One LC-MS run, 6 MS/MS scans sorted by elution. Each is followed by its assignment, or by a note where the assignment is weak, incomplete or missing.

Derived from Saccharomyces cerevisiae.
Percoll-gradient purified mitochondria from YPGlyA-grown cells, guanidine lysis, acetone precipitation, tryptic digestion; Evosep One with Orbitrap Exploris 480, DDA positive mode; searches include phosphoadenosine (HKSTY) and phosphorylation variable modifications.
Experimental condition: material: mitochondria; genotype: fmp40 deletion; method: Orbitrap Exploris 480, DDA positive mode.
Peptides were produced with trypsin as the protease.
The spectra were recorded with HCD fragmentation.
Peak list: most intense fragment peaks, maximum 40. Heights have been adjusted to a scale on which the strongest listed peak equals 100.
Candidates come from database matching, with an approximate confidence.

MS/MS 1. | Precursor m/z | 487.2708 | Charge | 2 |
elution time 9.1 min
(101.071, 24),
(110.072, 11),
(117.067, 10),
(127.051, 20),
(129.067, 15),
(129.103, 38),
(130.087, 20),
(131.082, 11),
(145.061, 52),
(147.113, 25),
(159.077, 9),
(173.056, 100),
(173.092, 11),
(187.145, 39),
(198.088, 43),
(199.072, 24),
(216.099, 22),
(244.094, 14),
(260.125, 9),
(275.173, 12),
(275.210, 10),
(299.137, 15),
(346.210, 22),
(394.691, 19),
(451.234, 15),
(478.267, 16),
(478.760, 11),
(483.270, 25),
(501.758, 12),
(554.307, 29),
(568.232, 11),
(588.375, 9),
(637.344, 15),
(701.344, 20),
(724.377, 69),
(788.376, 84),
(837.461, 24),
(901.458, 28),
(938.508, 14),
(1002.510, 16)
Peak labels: 147.113 = y1; 275.210 = y2; 588.375 = y5; 244.094 = b2; 129.103 = y1-H2O; 130.087 = y1-NH3; 568.232 = b6-H2O; 101.071 = a1; 216.099 = a2; 478.267 = precursor-H2O++; 478.760 = precursor-NH3++
Call: QDAAEAIKK [75%]

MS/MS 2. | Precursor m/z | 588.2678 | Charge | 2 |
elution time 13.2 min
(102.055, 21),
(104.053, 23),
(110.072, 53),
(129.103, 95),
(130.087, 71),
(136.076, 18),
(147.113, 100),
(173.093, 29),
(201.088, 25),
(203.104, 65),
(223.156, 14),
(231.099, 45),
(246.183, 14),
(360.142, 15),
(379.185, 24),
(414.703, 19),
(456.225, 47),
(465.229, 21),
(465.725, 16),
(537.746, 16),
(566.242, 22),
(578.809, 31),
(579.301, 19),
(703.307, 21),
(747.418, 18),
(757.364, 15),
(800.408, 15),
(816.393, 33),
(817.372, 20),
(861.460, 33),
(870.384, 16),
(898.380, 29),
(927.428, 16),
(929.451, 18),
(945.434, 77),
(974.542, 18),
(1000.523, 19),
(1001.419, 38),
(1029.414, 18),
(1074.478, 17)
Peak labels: none
Call: unassigned

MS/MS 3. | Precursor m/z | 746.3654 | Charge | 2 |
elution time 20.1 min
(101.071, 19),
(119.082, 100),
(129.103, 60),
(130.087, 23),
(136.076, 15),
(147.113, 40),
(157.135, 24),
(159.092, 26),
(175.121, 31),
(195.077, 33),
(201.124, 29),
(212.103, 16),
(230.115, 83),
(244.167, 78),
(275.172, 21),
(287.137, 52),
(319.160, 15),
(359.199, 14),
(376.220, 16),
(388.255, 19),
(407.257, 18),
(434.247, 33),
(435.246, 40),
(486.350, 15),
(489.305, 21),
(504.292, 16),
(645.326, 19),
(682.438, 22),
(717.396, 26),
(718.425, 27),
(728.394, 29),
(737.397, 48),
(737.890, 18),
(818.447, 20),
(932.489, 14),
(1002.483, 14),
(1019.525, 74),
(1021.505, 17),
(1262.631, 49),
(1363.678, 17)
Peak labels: 147.113 = y1; 376.220 = y3; 489.305 = y4; 717.396 = y6; 359.199 = y6++; 818.447 = y7; 932.489 = y8; 1019.525 = y9; 1262.631 = y11; 230.115 = b2; 287.137 = b3; 129.103 = y1-H2O; 130.087 = y1-NH3; 1002.483 = y9-NH3; 212.103 = b2-H2O; 101.071 = immonium Q; 159.092 = immonium W
Call: TQGWSNTNNLQTK [99%]
Calculated mass: 1490.7114 Da; Precursor mass error: +3.3 ppm; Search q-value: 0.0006; Cleavage: one end was not made by the enzyme

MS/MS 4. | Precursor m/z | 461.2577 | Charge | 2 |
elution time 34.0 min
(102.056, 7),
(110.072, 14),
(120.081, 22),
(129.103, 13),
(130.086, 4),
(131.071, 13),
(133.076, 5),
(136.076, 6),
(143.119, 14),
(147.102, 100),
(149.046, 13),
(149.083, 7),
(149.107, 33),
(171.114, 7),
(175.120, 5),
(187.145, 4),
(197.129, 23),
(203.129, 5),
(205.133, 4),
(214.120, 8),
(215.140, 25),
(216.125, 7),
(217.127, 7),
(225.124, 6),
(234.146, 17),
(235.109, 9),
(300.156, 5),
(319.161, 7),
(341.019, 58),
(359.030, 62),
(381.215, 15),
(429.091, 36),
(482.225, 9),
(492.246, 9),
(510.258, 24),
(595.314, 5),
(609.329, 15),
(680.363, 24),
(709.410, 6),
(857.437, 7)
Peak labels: 319.161 = y3; 482.225 = y4; 595.314 = y5; 214.120 = b2; 129.103 = y1-H2O; 130.086 = y1-NH3; 136.076 = immonium Y
Call: VNLLYGN[+0.9840]K [80%]

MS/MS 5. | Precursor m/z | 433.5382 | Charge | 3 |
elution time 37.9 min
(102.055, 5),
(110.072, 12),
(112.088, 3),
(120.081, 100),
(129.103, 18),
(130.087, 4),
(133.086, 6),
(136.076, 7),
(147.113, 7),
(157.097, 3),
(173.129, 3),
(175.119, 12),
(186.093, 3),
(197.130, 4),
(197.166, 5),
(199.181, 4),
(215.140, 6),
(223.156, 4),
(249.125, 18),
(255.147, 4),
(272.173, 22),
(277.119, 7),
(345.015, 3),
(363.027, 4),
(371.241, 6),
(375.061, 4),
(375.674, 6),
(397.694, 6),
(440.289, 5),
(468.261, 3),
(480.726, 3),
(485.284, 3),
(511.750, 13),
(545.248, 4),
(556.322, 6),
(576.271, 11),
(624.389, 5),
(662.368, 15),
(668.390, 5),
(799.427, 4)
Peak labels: 175.119 = y1; 272.173 = y2; 371.241 = y3; 485.284 = y4; 556.322 = y5; 397.694 = y7++; 511.750 = y9++; 576.271 = y10++; 277.119 = b2; 255.147 = y2-NH3; 468.261 = y4-NH3; 249.125 = a2; 197.130 = int VP; 102.055 = immonium E; 112.088 = immonium R-NH3; 120.081 = immonium F
Call: FEIDTDANVPR + a sodium ion in place of a proton (+21.982 Da) (site open) [90%]

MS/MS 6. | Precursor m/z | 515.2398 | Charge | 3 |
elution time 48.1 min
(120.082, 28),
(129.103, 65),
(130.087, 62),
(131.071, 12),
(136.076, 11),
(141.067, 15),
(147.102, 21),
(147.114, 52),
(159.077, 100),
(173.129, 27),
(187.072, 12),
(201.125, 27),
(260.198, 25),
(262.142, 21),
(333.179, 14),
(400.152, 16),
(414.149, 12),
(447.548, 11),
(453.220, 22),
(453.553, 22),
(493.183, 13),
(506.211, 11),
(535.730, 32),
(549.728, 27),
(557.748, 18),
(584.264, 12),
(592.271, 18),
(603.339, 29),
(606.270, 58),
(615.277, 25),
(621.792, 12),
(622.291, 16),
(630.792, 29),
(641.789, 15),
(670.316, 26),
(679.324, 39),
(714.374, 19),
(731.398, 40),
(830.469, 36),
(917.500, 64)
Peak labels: 147.114 = y1; 262.142 = y2; 333.179 = y3; 630.792 = y11++; 679.324 = y12++; 453.220 = y12+++; 187.072 = b2; 129.103 = y1-H2O; 130.087 = y1-NH3; 621.792 = y11-H2O++; 670.316 = y12-H2O++; 159.077 = a2; 120.082 = immonium F; 453.553 = y12+++ M+1; 622.291 = y11-H2O++ M+1
Call: DAPTFQESALIADK with a calcium ion in place of two protons (+37.947 Da); the site is not settled [40%]